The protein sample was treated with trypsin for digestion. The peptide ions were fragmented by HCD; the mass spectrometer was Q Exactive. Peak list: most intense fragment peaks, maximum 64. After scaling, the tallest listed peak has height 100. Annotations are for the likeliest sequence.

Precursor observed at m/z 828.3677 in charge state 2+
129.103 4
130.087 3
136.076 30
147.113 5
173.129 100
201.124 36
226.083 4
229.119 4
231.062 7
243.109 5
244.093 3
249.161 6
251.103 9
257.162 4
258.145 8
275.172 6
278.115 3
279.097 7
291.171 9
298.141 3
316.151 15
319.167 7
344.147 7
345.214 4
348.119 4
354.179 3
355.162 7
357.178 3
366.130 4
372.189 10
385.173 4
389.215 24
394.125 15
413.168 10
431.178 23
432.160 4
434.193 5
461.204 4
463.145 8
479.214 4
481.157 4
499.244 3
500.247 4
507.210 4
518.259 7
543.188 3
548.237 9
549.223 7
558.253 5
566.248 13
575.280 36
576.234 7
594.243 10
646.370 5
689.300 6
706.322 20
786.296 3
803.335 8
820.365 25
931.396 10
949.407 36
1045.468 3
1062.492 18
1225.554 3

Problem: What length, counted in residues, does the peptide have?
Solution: Number of residues: 14.

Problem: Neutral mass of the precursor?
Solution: Computed: 1654.721 Da. Method: (m/z − 1.00728) × 2.

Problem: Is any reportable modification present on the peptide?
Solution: Negative.

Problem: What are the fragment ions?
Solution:
147.11,y(1) +K
275.17,y(2) +Q
389.22,y(3) +N
518.26,y(4) +E
575.28,y(5) +G
706.32,y(6) +M
820.37,y(7) +N
949.41,y(8) +E
1062.49,y(9) +I
1225.55,y(10) +Y
201.12,b(2) +SL
316.15,b(3) +D
431.18,b(4) +D
594.24,b(5) +Y
129.10,y(1)-H2O
130.09,y(1)-NH3
257.16,y(2)-H2O
258.15,y(2)-NH3
372.19,y(3)-NH3
500.25,y(4)-H2O
558.25,y(5)-NH3
689.30,y(6)-NH3
803.34,y(7)-NH3
931.40,y(8)-H2O
1045.47,y(9)-NH3
298.14,b(3)-H2O
413.17,b(4)-H2O
576.23,b(5)-H2O
173.13,a(2)
566.25,a(5)
226.08,int EN-H2O
229.12,int LD
231.06,int DD
243.11,int NQ
244.09,int EN
251.10,int DY-CO
279.10,int DY
344.15,int LDD
357.18,int IEN
394.13,int DDY
507.21,int LDDY
136.08,Y immonium

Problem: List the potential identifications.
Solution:
  SLDDYIENMGENQK (99%)

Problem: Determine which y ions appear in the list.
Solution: y1, y2, y3, y4, y5, y6, y7, y8, y9 and y10.

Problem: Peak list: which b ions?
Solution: b2, b3, b4 and b5.

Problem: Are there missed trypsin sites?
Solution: There are none.